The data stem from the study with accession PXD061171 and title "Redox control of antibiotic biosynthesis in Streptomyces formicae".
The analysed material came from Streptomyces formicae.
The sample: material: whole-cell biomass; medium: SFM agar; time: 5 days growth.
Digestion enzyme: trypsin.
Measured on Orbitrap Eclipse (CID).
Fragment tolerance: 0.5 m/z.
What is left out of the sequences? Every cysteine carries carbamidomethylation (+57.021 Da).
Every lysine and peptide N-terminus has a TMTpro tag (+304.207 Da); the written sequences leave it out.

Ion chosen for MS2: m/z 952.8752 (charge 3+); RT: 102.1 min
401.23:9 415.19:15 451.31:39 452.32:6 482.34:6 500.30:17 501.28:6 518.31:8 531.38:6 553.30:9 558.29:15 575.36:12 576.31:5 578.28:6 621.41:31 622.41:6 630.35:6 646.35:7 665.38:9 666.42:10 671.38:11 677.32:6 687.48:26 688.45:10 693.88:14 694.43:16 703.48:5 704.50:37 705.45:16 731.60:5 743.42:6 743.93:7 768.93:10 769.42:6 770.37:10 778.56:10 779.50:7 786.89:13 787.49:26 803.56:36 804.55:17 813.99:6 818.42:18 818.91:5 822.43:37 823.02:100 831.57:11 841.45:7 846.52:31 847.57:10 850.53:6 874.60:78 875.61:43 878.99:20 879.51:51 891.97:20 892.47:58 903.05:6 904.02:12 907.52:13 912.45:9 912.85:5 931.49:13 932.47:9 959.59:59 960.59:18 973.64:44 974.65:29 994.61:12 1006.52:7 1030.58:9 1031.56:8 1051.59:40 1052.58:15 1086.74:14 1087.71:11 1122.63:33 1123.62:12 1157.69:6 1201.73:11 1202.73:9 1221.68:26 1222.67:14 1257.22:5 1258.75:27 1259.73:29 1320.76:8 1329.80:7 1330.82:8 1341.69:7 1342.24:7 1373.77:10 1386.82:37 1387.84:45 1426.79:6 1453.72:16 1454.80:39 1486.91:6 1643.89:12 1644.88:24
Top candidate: LLSLDLPTTDYVVAGSGALLAHGIR
Conf.: high
Theoretical neutral mass: 2855.6081 Da | Mass error: -1.5 ppm | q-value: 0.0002 | Taxon: Streptomyces formicae | Residues the ladder does not order: L1-L2, S3-L4, P7-T8, G17-L19, H22-I24
Marked peaks: b6 = 959.59; y11 = 1051.59; y12 = 1122.63; b5 = 846.52; b9 = 1258.75; y13 = 1221.68; y18-H2O++ = 891.97; b6 13C = 960.59; b12++ = 818.42; y11 13C = 1052.58; y13 13C = 1222.67; y9 = 907.52; y12 13C = 1123.62; y10 = 994.61; y6 = 666.42; b5 13C = 847.57; b10 = 1373.77; b18-H2O++ = 1030.58; y5 = 553.30; y14 = 1320.76; y17-H2O++ = 841.45; b24++ = 1341.69; y20++ = 1006.52; y4 = 482.34; b2 = 531.38; b8 = 1157.69; b4 = 731.60